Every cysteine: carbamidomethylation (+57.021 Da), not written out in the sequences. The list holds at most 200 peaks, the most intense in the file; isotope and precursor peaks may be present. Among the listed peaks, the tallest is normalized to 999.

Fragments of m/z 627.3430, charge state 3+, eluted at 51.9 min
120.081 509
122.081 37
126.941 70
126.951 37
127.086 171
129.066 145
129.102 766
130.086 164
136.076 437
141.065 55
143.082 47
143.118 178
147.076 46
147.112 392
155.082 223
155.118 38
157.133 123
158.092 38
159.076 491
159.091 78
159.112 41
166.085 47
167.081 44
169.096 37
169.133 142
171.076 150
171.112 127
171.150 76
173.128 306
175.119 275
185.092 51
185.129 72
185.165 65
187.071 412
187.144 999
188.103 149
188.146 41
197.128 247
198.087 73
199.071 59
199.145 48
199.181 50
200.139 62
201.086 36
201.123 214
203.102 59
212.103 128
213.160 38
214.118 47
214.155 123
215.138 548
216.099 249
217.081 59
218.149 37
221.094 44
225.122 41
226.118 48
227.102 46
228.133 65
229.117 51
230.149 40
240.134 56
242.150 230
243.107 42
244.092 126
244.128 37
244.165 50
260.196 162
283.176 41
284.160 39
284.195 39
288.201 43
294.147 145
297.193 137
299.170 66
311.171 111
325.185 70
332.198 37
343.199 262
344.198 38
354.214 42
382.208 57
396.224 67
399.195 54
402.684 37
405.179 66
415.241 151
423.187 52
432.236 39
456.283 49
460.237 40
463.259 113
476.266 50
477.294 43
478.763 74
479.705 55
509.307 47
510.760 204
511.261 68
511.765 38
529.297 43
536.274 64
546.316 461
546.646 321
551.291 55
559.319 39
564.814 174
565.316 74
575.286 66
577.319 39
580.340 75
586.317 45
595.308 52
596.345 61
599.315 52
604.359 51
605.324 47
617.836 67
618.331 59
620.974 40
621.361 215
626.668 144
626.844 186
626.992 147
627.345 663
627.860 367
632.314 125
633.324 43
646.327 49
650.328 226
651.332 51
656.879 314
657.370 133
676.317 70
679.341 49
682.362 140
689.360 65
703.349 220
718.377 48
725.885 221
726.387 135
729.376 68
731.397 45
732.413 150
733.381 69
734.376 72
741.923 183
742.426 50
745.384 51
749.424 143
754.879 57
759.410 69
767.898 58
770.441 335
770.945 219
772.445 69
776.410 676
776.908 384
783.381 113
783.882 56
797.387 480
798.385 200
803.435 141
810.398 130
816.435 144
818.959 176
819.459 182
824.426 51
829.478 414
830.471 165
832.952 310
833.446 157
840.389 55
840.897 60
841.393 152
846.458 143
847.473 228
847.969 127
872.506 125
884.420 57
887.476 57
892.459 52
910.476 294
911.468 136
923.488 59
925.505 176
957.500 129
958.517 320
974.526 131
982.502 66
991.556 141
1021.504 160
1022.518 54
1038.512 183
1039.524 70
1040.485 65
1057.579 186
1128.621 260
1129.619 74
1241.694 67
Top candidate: DAGPGGLAIAVEGPAKSEIK
Assignment confidence: 99%
Calculated monoisotopic mass: 1879.0051 Da
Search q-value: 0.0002
From protein: Filamin-A (Flna, A0A2B4S6V6)
Protein's organism: Stylophora pistillata
Neutral mass: 1879.007 Da
Order taken from the database: D1-A2, G6-L7, P14-A15, S17-E18
Peak assignments: y1-18 (129.102) | y1-17 (130.086) | y1 (147.112) | a2 (159.076) | b2 (187.071) | int(GPG) (212.103) | a3 (216.099) | int(AGP) (226.118) | int(GGL) (228.133) | int(GLA) (242.150) | b3 (244.092) | y2 (260.196) | int(IAV) (284.195) | int(PAK) (297.193) | int(GGLA) (299.170) | int(PGGL) (325.185) | int(GPAK) (354.214) | int(PGGLA) (396.224) | y8(2+) (415.241) | y4 (476.266) | int(PGGLAI) (509.307) | y10(2+) (529.297) | y17(3+) (546.316) | y17(3+) iso1 (546.646) | y11(2+) (564.814) | y18(3+) (565.316) | y5 (604.359) | y12(2+) (621.361) | p(3+) (627.345) | y13(2+) (656.879) | b9-18 (734.376) | y15(2+) (741.923) | y15(2+) iso1 (742.426) | y16(2+) (770.441) | y16(2+) iso1 (770.945) | y7 (772.445) | y17(2+) (818.959) | y17(2+) iso1 (819.459) | y8 (829.478) | y18(2+) (847.473) | y18(2+) iso1 (847.969) | y9 (958.517) | y10 (1057.579) | y11 (1128.621) | y11 iso1 (1129.619) | y12 (1241.694)

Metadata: Source species: Stylophora pistillata. The study asks how two pocilloporid corals, Stylophora pistillata and Pocillopora damicornis, adjust their proteomes to ocean acidification. Colonies were kept for about two months in seawater at control (~480 ppm), moderate (~940 ppm) or high (~2800 ppm) pCO2, and whole-body tissue was analysed by label-free quantitative proteomics with three or more replicates per species and treatment. The protease used was trypsin. Acquired with HCD fragmentation.